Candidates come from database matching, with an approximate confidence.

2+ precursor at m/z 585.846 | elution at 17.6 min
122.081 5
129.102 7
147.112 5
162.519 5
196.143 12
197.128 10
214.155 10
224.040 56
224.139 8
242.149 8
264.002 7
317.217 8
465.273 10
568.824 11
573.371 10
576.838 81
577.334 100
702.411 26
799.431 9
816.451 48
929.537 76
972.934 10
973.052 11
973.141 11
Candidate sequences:
1. QLLNEQKGIK - 99%
Mods: none
Chemical formula: C51H91N15O16
Intensity explained: 75%
Cleavages seen: 6 of 9
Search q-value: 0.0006
Organism: Spironucleus salmonicida
Neutral mass: 1169.677 Da
What each peak is:
* 129.102 = y_1-H2O
* 147.112 = y_1
* 214.155 = a_2
* 224.139 = b_2-H2O
* 242.149 = b_2
* 317.217 = y_3
* 465.273 = y_8(2+)
* 573.371 = y_5
* 576.838 = prec-H2O(2+)
* 577.334 = prec-NH3(2+)
* 702.411 = y_6
* 799.431 = y_7-NH3
* 816.451 = y_7
* 929.537 = y_8

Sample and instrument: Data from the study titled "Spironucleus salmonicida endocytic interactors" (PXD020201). The sample derives from Spironucleus salmonicida. The sample: extract: native anti-HA co-immunoprecipitation eluate. Enzyme: trypsin. Instrument of acquisition: Orbitrap Fusion Lumos.